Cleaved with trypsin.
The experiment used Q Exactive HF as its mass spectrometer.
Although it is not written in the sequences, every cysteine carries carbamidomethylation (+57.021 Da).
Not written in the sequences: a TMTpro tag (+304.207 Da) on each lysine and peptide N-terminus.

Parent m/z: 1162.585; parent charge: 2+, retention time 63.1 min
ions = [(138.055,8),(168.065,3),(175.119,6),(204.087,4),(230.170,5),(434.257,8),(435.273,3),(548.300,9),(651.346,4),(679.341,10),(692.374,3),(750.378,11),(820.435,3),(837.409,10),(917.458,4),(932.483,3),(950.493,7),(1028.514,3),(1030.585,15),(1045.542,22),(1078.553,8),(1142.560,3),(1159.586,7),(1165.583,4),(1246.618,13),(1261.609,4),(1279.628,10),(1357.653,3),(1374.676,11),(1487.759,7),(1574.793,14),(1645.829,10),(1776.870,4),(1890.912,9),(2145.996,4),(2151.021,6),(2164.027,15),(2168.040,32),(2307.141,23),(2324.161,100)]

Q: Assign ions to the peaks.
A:
| m/z | ion |
|---|---|
| 175.12 | y1+ |
| 435.27 | y3+ |
| 692.37 | y5+ |
| 820.44 | y6+ |
| 1045.54 | y8+ |
| 1159.59 | y9+ |
| 1246.62 | y10+ |
| 1374.68 | y11+ |
| 1487.76 | y12+ |
| 1574.79 | y13+ |
| 1645.83 | y14+ |
| 1776.87 | y15+ |
| 1890.91 | y16+ |
| 434.26 | b1+ |
| 548.30 | b2+ |
| 679.34 | b3+ |
| 750.38 | b4+ |
| 837.41 | b5+ |
| 950.49 | b6+ |
| 1078.55 | b7+ |
| 1165.58 | b8+ |
| 1279.63 | b9+ |
| 1028.51 | y8-NH3+ |
| 1142.56 | y9-NH3+ |
| 1357.65 | y11-NH3+ |
| 932.48 | b6-H2O+ |
| 1261.61 | b9-H2O+ |
| 651.35 | a3+ |
| 2324.16 | precursor+ |

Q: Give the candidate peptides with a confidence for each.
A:
1. ENMASLQSNPQQQELFR 0.99